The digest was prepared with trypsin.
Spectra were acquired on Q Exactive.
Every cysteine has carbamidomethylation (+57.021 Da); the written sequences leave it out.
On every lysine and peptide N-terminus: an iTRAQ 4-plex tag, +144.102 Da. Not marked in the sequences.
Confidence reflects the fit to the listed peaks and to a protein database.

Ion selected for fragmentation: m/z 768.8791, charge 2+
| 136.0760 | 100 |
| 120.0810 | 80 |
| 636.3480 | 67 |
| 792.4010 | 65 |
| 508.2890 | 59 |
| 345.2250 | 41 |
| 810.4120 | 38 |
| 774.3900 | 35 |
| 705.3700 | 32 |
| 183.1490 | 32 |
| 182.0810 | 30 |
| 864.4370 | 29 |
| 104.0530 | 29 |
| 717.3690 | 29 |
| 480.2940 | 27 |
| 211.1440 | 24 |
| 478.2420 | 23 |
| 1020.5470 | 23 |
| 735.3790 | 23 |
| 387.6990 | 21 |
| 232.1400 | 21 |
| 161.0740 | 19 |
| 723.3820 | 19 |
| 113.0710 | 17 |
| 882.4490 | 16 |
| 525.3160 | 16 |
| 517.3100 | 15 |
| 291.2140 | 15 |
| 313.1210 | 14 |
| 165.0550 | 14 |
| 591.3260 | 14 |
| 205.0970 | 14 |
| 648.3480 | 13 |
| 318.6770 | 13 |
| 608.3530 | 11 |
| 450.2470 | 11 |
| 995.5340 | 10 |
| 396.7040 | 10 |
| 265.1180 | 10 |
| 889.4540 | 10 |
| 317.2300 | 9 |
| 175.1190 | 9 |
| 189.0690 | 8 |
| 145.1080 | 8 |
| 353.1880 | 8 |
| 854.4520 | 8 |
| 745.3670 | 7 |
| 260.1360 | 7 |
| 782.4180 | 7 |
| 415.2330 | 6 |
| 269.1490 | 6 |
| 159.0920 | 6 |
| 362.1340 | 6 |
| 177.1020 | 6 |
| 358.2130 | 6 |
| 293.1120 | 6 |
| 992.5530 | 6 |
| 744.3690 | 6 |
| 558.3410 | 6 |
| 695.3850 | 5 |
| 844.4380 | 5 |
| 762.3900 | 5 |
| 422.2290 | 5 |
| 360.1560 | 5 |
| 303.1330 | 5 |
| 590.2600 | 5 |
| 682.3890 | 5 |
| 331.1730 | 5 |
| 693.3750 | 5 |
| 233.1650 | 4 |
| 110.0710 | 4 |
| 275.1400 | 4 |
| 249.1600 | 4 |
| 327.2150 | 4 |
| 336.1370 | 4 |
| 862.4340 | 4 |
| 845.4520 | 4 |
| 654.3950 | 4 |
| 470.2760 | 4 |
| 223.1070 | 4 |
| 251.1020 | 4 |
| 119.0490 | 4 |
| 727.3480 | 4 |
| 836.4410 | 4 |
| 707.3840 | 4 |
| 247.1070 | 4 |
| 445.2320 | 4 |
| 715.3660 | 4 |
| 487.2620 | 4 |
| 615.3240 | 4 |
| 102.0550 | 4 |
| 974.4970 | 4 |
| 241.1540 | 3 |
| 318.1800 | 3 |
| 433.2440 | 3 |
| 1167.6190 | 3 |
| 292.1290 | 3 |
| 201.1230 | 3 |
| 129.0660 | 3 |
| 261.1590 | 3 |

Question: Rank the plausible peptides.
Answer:
  SIYQSSPLFGMY - very high

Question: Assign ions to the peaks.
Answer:
imm. M: 104.0530
imm. F: 120.0810
imm. Y: 136.0760
whole tag: 145.1080
internal GM-28: 161.0740
internal FG-28: 177.1020
y1: 182.0810
internal PL-28: 183.1490
internal GM: 189.0690
internal FG: 205.0970
internal PL: 211.1440
b1: 232.1400
internal LF-28: 233.1650
internal LF: 261.1590
internal YQ: 292.1290
y2: 313.1210
a2: 317.2300
internal LFG: 318.1800
b2-18: 327.2150
internal FGM: 336.1370
b2: 345.2250
internal PLF: 358.2130
internal PLFG: 415.2330
a3: 480.2940
b3: 508.2890
a4: 608.3530
b4: 636.3480
a5: 695.3850
b5-18: 705.3700
b5: 723.3820
y6: 727.3480
a6: 782.4180
b6-18: 792.4010
b6: 810.4120
b7-18: 889.4540
a8: 992.5530
b8: 1020.5470
b9: 1167.6190

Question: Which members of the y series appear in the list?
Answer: y1, y2 and y6.

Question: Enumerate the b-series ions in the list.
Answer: b1, b2, b3, b4, b5, b6, b8 and b9.

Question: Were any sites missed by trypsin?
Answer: No missed sites.

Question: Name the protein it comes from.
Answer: Mitochondrial amidoxime reducing component 2 (Mtarc2, Q922Q1), residues 307 to 318.